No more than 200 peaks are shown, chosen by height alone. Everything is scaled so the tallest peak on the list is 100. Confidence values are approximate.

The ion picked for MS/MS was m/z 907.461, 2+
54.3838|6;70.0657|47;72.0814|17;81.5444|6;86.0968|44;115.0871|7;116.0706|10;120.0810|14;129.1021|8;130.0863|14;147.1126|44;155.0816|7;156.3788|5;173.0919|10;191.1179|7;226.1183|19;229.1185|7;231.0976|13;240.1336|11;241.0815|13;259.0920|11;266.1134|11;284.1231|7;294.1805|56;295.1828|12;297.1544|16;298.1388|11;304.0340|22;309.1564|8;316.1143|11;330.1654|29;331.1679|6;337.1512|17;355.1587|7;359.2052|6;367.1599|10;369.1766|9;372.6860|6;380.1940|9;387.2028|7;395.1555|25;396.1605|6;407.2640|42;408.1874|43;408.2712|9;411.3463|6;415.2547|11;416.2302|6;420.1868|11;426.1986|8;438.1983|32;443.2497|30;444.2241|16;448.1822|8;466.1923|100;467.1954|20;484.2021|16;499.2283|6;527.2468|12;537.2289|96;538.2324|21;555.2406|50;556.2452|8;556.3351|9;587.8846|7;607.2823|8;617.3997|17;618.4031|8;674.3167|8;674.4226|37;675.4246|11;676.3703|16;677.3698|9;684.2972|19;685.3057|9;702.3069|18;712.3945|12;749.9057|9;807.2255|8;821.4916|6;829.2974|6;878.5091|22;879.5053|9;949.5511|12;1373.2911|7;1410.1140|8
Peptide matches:
1. EEGPAAFYAGFGPILFK [99%]
Modifications: none; Formula: C89H124N18O23; Share of listed intensity explained: 67%; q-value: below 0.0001; Neutral mass: 1812.907 Da; Stretches of unproven order: P4-A5, P13-I14
Fragment annotation: 466.1923 = b(5)-H2O, 537.2289 = b(6)-H2O, 294.1805 = y(2), 555.2406 = b(6), 70.0657 = imm(P), 86.0968 = imm(L/I), 147.1126 = y(1), 407.2640 = y(3), 674.4226 = y(6), 395.1555 = b(4)-H2O, 878.5091 = y(8), 538.2324 = b(6)-H2O isotope, 467.1954 = b(5)-H2O isotope, 684.2972 = b(7)-H2O, 226.1183 = GPA internal, 702.3069 = b(7), 617.3997 = y(5), 297.1544 = GPAA internal, 484.2021 = b(5), 120.0810 = imm(F), 130.0863 = y(1)-NH3, 241.0815 = b(2)-H2O, 231.0976 = a(2), 949.5511 = y(9), 295.1828 = y(2) isotope, 527.2468 = a(6), 675.4246 = y(6) isotope, 266.1134 = EGP-H2O internal, 316.1143 = b(3), 240.1336 = PAA internal, 259.0920 = b(2), 685.3057 = b(7)-H2O isotope, 408.2712 = y(3) isotope, 879.5053 = y(8) isotope, 749.9057 = y(14) 2+, 556.2452 = b(6) isotope, 674.3167 = a(7), 129.1021 = y(1)-H2O, 618.4031 = y(5) isotope, 155.0816 = GP internal, 284.1231 = EGP internal, 387.2028 = PAAF internal, 355.1587 = EGPA internal, 821.4916 = y(7), 396.1605 = b(4)-H2O isotope

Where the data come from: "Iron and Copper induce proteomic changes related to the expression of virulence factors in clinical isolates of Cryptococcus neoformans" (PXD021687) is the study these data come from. The origin of the sample is Cryptococcus neoformans VNI. Recorded for this sample: strain: clinical isolate 2807 (VNI); material: cytoplasmic protein extract of yeast cells; medium: minimal medium. Proteolysis: trypsin. Instrument: Q Exactive HF.